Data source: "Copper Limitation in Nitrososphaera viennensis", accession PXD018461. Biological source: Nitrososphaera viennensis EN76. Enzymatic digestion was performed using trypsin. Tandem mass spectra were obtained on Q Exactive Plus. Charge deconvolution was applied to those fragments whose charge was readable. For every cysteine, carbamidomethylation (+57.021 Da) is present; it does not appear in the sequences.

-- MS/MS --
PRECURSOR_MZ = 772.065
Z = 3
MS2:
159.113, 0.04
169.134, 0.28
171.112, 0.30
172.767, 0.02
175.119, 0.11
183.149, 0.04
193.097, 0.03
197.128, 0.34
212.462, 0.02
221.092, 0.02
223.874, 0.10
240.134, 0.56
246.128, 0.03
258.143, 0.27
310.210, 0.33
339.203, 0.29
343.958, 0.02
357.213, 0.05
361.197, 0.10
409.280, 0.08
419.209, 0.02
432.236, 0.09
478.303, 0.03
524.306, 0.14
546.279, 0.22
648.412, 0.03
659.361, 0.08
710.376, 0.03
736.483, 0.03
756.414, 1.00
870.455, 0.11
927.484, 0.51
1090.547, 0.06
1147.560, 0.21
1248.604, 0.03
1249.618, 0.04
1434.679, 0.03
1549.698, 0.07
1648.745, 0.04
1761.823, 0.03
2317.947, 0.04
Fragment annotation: {"169.134": "int VP-CO", "171.112": "b2+", "175.119": "y1+", "193.097": "int GY-CO", "197.128": "int VP", "221.092": "int GY", "240.134": "b3-H2O+", "258.143": "b3+", "310.210": "int PVL", "339.203": "b4-H2O+", "357.213": "b4+", "361.197": "y2+", "409.280": "int VPVL", "432.236": "y3+", "524.306": "int PVLVD", "546.279": "y4+", "648.412": "b7-H2O+", "659.361": "y5+", "756.414": "y6+", "870.455": "y7+", "927.484": "y8+", "1090.547": "y9+", "1147.560": "y10+", "1248.604": "y11+", "1249.618": "y11+ iso1", "1434.679": "y13+", "1549.698": "y14+", "1648.745": "y15+", "1761.823": "y16+"}
Likeliest peptide: AVSVPVLVDADTGYGNPLNAWR
Estimated confidence: very high
Elemental formula: C104H160N28O32; Calculated mass: 2313.1753 Da; Backbone bonds with an ion: 18 of 21; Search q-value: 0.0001; Residues whose order the peaks leave open: A1-V2, P5-V6, A10-D11